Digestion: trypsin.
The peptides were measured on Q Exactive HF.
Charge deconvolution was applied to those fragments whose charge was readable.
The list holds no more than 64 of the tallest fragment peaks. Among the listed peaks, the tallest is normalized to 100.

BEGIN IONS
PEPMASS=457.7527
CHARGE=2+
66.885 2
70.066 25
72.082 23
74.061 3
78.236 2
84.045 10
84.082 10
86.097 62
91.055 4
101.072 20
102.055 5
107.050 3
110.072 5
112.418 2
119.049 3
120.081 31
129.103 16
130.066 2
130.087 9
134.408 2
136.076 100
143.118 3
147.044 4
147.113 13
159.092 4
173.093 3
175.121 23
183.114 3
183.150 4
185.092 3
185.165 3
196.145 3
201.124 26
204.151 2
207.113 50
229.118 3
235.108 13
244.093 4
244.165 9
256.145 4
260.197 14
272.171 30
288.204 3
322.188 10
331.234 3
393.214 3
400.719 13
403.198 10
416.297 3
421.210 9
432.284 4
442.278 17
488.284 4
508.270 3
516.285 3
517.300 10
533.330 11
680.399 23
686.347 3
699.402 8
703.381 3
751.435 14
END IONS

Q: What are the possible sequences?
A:
#1 YAFTTALK: 99%

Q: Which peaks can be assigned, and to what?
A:
m/z 136.076: imm(Y)
m/z 86.097: imm(L/I)
m/z 207.113: a2
m/z 120.081: imm(F)
m/z 680.399: y6
m/z 129.103: y1-H2O
m/z 260.197: y2
m/z 751.435: y7
m/z 147.113: y1
m/z 235.108: b2
m/z 533.330: y5
m/z 84.082: imm(K-NH3)
m/z 130.087: y1-NH3
m/z 421.210: internal AFTT
m/z 432.284: y4
m/z 173.093: internal TA
m/z 331.234: y3
m/z 74.061: imm(T)